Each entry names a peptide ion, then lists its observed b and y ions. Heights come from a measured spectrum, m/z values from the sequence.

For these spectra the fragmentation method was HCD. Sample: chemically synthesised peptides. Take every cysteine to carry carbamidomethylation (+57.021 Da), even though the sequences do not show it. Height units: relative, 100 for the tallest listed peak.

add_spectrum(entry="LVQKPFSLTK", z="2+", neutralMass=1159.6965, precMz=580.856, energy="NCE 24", data={147.113: (15, "y1"), 213.160: (34, "b2"), 248.160: (13, "y2"), 341.218: (31, "b3"), 361.245: (2, "y3"), 410.750: (1, "y7^2"), 448.277: (4, "y4"), 469.313: (6, "b4"), 474.779: (60, "y8^2"), 507.803: (3, "b9^2"), 524.313: (36, "y9^2"), 595.345: (3, "y5"), 692.398: (100, "y6"), 713.434: (2, "b6"), 800.466: (3, "b7"), 820.493: (44, "y7"), 913.551: (14, "b8"), 948.551: (70, "y8"), 1014.598: (15, "b9"), 1047.620: (3, "y9")})

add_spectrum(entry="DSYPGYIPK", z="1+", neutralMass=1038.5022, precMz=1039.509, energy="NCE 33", data={147.113: (12, "y1"), 203.066: (2, "b2"), 244.166: (100, "y2"), 357.250: (23, "y3"), 366.130: (14, "b3"), 463.182: (5, "b4"), 520.204: (25, "b5"), 520.313: (3, "y4"), 577.334: (1, "y5"), 674.387: (42, "y6"), 683.267: (36, "b6"), 796.351: (8, "b7"), 837.451: (3, "y7"), 924.483: (3, "y8")})

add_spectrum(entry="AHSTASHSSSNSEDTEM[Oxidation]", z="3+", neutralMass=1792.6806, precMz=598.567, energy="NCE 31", data={166.053: (100, "y1"), 209.103: (70, "b2"), 278.130: (4, "b6^2"), 295.096: (8, "y2"), 296.135: (9, "b3"), 534.229: (16, "b11^2"), 577.745: (18, "b12^2"), 642.266: (9, "b13^2"), 699.779: (22, "b14^2"), 750.303: (12, "b15^2"), 779.343: (5, "b8")})

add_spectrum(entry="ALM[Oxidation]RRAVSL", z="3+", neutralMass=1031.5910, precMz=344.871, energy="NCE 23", data={132.102: (10, "y1"), 185.128: (1, "b2"), 219.134: (4, "y2"), 322.687: (1, "b5^2"), 351.224: (1, "y6^2"), 358.205: (4, "b6^2"), 407.739: (24, "b7^2"), 424.742: (7, "y7^2"), 451.255: (100, "b8^2"), 481.284: (5, "y8^2")})

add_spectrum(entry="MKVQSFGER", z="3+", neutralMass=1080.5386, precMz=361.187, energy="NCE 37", data={175.119: (100, "y1"), 181.095: (1, "y3^2"), 260.143: (5, "b2"), 304.162: (9, "y2"), 361.183: (99, "y3"), 361.189: (99, "b6^2"), 508.251: (20, "y4"), 595.283: (14, "y5"), 723.342: (10, "y6"), 822.410: (5, "y7")})

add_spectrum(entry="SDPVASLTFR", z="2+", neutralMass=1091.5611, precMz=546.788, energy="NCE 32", data={175.119: (4, "y1"), 203.066: (7, "b2"), 300.119: (10, "b3"), 322.187: (2, "y2"), 397.232: (1, "y7^2"), 399.187: (3, "b4"), 423.235: (7, "y3"), 445.758: (53, "y8^2"), 470.225: (3, "b5"), 503.272: (1, "y9^2"), 536.319: (7, "y4"), 557.257: (1, "b6"), 623.351: (31, "y5"), 670.341: (1, "b7"), 694.388: (100, "y6"), 793.457: (24, "y7"), 890.509: (18, "y8"), 1005.536: (1, "y9")})

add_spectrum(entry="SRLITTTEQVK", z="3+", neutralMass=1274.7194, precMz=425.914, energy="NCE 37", data={147.113: (34, "y1"), 244.140: (73, "b2"), 246.181: (22, "y2"), 286.182: (11, "b5^2"), 357.224: (100, "b3"), 374.240: (29, "y3"), 470.309: (68, "b4"), 503.282: (30, "y4"), 571.356: (15, "b5"), 604.330: (43, "y5"), 672.404: (2, "b6"), 705.378: (18, "y6"), 806.425: (3, "y7")})

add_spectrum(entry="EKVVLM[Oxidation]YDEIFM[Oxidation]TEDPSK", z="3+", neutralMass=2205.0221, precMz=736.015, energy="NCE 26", data={147.113: (7, "y1"), 234.145: (3, "y2"), 258.145: (7, "b2"), 331.198: (69, "y3"), 338.661: (2, "y6^2"), 357.213: (8, "b3"), 412.179: (10, "y7^2"), 446.225: (21, "y4"), 456.282: (10, "b4"), 485.713: (55, "y8^2"), 497.749: (4, "b8^2"), 542.255: (9, "y9^2"), 562.271: (16, "b9^2"), 569.366: (6, "b5"), 575.267: (19, "y5"), 618.813: (7, "b10^2"), 676.315: (63, "y6"), 692.347: (3, "b11^2"), 716.401: (13, "b6"), 823.350: (67, "y7"), 875.881: (2, "y14^2"), 879.464: (3, "b7"), 970.419: (100, "y8"), 994.491: (9, "b8"), 1083.503: (16, "y9"), 1123.534: (60, "b9"), 1212.545: (8, "y10"), 1236.618: (36, "b10"), 1383.687: (3, "b11")})